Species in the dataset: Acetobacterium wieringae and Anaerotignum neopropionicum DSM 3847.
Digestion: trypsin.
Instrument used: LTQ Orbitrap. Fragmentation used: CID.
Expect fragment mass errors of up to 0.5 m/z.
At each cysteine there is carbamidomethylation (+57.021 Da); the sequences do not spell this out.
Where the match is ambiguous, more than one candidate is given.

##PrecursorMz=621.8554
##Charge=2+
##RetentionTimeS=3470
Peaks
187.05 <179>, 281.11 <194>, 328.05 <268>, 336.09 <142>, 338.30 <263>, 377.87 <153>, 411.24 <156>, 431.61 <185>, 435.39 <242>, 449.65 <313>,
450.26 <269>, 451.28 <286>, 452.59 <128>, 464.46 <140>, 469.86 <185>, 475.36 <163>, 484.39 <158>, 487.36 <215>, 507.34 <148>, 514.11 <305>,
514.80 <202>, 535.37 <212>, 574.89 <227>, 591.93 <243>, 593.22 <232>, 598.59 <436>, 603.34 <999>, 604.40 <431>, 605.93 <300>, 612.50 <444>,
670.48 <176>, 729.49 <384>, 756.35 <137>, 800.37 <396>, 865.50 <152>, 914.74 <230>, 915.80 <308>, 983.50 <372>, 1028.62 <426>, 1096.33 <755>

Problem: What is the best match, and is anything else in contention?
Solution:
  DVLDALENLLK - highly likely, 90%

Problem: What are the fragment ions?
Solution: a2 = 187.05, b3 = 328.05, y4 = 487.36, b5 = 514.11, y9^2 = 514.80, parent-18^2 = 612.50, y6 = 729.49, b7 = 756.35, y7 = 800.37, y8 = 915.80, b9 = 983.50, y9 = 1028.62

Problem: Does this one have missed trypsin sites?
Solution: No missed cleavages.

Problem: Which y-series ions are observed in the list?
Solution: y4, y6, y7, y8 and y9.

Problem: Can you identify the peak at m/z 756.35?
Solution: The peak at m/z 756.35 is b7: the first 7 residues (DVLDALE), charge 1+.

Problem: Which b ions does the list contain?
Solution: b3, b5, b7 and b9.